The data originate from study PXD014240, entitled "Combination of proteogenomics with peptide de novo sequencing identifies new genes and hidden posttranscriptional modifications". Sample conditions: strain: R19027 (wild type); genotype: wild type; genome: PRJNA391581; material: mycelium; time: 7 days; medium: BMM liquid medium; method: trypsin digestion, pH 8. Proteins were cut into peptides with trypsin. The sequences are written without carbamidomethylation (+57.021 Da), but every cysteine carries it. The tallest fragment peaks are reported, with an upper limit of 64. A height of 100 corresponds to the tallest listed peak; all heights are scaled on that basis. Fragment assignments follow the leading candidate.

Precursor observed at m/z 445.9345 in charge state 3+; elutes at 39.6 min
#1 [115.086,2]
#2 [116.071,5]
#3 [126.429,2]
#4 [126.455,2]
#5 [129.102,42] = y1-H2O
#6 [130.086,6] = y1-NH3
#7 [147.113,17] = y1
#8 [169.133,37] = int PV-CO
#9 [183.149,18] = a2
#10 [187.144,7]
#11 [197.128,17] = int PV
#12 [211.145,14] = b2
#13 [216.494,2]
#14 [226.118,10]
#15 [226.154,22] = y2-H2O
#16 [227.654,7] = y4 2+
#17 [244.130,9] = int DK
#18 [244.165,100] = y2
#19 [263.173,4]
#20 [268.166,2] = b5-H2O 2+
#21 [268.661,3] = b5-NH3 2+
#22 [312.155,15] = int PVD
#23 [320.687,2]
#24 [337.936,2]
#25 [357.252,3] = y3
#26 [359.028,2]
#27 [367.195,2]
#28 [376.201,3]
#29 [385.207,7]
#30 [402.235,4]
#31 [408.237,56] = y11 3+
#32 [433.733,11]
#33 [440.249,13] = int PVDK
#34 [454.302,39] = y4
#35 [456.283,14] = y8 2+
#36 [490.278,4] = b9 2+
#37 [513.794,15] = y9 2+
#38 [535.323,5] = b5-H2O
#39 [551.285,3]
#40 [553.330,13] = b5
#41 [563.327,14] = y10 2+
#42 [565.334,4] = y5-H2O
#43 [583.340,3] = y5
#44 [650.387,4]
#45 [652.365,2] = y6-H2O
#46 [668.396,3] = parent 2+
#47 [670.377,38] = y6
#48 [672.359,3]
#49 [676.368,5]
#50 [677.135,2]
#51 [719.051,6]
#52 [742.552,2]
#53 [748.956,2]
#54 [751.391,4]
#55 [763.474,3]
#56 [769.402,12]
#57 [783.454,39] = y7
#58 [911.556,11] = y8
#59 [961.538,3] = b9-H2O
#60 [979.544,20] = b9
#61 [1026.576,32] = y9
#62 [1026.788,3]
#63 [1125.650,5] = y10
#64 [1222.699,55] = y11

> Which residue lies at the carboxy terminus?
Lysine [K].

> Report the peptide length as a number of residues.
Residue count: 12.

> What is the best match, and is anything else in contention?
{"LPVDKLSEPLPK": 0.99}